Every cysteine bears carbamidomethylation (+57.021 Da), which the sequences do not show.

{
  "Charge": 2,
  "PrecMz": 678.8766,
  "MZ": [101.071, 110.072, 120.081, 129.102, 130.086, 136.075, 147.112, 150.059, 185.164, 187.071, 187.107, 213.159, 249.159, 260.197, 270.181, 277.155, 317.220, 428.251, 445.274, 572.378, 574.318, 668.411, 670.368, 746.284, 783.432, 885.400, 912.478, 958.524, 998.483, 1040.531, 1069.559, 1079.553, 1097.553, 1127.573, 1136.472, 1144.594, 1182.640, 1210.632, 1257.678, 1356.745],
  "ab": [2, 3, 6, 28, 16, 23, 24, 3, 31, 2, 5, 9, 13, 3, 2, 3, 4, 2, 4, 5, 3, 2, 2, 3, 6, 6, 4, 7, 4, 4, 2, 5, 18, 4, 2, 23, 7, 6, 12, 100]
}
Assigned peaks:
mz,ion
101.071,Q immonium
129.102,y1-18
130.086,y1-17
147.112,y1
185.164,a2
187.071,int GE
213.159,b2
260.197,y2
270.181,b3
317.220,y3
428.251,y4-17
445.274,y4
574.318,y5
668.411,b6
670.368,parent-17(2+)
783.432,b7
912.478,b8
958.524,y8
1040.531,b9
1069.559,y9-18
1079.553,b10-18
1097.553,b10
1127.573,y10-17
1144.594,y10
1182.640,a11
1210.632,b11
1257.678,y11
1356.745,parent
Top hit: VIGELRDEQGIK (very strong, 99%)
Elemental formula: C58H101N17O20 | Calculated mass: 1355.7409 Da | Precursor error: -1.6 ppm | Explained intensity: 81% | Bonds covered: 10 of 11 | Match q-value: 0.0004 | Precursor neutral mass: 1355.739 Da | Stretches of unproven order: L5-R6

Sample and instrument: Digestion protease: trypsin. Data were collected on Q Exactive. The peak lists were processed by MaxQuant, which moves fragments of known charge to their 1+ m/z.